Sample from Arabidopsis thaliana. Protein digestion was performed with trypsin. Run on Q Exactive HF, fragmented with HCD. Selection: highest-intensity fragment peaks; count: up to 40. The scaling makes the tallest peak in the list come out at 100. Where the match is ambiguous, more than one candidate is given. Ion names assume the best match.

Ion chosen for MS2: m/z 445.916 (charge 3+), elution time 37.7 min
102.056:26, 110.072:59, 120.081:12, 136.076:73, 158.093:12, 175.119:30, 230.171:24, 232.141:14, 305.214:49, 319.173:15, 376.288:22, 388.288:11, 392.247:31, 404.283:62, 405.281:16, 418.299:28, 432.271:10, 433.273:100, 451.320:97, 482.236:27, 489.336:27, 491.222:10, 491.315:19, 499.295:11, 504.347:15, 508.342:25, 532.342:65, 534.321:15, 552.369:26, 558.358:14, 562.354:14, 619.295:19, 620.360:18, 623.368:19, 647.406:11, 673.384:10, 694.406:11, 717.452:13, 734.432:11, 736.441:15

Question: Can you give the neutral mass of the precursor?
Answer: 1334.726 Da = 3 × (m/z − 1.00728).

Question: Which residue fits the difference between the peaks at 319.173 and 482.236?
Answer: gap=163.063; residue=tyrosine (Y); residue mass=163.063

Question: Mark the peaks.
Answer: 175.119 is y1 +R | 319.173 is y3 +GS | 482.236 is y4 +Y | 619.295 is y5 +H | 418.299 is b1 +(tmtpro)-L | 489.336 is b2 +A | 717.452 is b4 +ID | 158.093 is y1-NH3 | 110.072 is Imm-H | 136.076 is Imm-Y | 305.214 is tag ion

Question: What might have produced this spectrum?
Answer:
1. (tmtpro)-LAIDHYGSR, probability 99%

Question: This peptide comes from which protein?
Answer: T20H2.2 protein (T20H2.2, Q9LNU5), residues 65 to 73; the same sequence is also encoded elsewhere (other genes: 4).